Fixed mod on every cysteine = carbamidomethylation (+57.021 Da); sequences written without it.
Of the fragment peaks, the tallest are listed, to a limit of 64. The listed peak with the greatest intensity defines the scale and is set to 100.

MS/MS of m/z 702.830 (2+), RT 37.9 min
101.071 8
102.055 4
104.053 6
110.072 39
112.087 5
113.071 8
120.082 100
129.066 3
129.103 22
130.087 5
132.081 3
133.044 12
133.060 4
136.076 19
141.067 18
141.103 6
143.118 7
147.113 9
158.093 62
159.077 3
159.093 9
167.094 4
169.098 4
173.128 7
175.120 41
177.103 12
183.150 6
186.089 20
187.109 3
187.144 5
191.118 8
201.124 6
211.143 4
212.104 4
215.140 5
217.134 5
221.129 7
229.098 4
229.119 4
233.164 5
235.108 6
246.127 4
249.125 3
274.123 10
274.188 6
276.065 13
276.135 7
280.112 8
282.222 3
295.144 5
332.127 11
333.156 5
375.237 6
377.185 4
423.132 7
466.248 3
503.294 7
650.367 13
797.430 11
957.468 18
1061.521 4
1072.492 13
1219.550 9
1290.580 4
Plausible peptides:
  NAFDCFFQTVR	0.99
Modifications: only the fixed ones
Calculated mass: 1403.6292 Da
Explained intensity: 57%
Backbone bonds with an ion: 10 of 10
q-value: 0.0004
Neutral mass: 1403.645 Da
Order taken from the database: none
Ions assigned: 101.071: Q immonium | 112.087: R-NH3 immonium | 120.082: F immonium | 133.044: C(cam) immonium | 158.093: a2 | 173.128: int. TV-CO | 175.120: y1 | 186.089: b2 | 201.124: int. TV | 274.188: y2 | 276.065: int. DC | 276.135: int. FQ | 295.144: int. FF | 333.156: b3 | 375.237: y3 | 377.185: int. FQT | 423.132: int. FDC | 503.294: y4 | 650.367: y5 | 797.430: y6 | 957.468: y7 | 1072.492: y8 | 1219.550: y9 | 1290.580: y10

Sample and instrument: The study's record names Rattus norvegicus and Clonorchis sinensis. Proteins in urea lysis buffer were acetone precipitated, reduced, alkylated and trypsin digested, then desalted on Strata X SPE. NanoLC (EASY-nLC 1000, C18) coupled to an LTQ Orbitrap Elite, data-dependent top-20 HCD. Conditions of this sample: time: adult stage. The proteins underwent trypsin digestion. The experiment used LTQ Orbitrap Elite as its mass spectrometer.